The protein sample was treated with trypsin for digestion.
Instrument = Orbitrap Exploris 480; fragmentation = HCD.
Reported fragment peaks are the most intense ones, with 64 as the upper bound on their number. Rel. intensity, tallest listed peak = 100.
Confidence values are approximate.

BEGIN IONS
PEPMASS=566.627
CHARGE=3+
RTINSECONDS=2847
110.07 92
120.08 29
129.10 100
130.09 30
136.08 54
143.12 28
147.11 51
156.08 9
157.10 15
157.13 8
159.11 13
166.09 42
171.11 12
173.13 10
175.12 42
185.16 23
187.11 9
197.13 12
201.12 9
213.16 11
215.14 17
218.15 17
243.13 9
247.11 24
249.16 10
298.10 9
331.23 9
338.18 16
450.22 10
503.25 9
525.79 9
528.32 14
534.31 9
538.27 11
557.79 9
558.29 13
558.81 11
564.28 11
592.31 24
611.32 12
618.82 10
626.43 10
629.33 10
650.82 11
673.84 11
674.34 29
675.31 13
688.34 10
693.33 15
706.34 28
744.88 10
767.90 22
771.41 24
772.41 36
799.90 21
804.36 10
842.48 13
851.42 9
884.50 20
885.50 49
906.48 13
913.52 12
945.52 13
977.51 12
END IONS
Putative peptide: VGIQGEHASNLGGM[Oxidation]LAK [0.99]
Modified residues: oxidation on M14 | Elemental formula: C71H120N22O24S | Monoisotopic mass: 1696.8567 Da | Share of listed intensity explained: 41% | Bond coverage: 9 of 16
Peak annotations: 129.10 is a2; 110.07 is immonium H; 147.11 is y1; 130.09 is y1-NH3; 706.34 is y14-NH3++; 592.31 is y6; 767.90 is y16-CH4SO++; 799.90 is y16++; 218.15 is y2; 157.10 is b2; 528.32 is y6-CH4SO; 675.31 is b14-H2O++; 842.48 is y9-CH4SO; 913.52 is y10-CH4SO; 977.51 is y10; 650.82 is y13++; 618.82 is y13-CH4SO++; 331.23 is y3; 525.79 is y11-CH4SO++; 557.79 is y11++; 201.12 is y2-NH3